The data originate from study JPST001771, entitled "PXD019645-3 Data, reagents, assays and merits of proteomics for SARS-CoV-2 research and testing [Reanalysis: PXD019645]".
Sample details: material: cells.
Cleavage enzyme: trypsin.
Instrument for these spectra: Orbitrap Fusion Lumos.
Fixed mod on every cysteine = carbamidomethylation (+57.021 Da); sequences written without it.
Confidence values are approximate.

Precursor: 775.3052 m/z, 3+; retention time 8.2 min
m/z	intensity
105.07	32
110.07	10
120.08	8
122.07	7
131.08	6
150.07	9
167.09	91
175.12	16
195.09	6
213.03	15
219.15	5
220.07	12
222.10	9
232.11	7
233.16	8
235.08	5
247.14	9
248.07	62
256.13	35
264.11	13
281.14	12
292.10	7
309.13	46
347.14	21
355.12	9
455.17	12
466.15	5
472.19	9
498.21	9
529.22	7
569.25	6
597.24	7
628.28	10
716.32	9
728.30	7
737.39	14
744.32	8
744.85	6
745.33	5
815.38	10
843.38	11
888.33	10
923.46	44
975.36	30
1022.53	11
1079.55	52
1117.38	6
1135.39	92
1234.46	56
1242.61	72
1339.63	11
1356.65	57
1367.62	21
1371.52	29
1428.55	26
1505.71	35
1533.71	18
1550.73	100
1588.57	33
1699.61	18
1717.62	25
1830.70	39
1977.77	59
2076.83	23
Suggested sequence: SCVFLECGHVCSCTECYR
Match confidence: high
Modified residues: only the fixed ones | Chemical formula: C93H142N28O32S5 | Explained intensity: 49% | Stretches of unproven order: S1-C2, T14-E15, C16-Y17
Fragment assignments: y1 175.12, y3 498.21, y5 728.30, y6 888.33, y7 975.36, y8 1135.39, y9 1234.46, y10 1371.52, y11 1428.55, y12 1588.57, y13 1717.62, y14 1830.70, y15 1977.77, y16 2076.83, b2 248.07, b3 347.14, y8-18 1117.38, y13-18 1699.61, a2 220.07, int GH-28 167.09, int GH 195.09, int VF-28 219.15, int VF 247.14, int CGH 355.12, Imm-H 110.07, Imm-F 120.08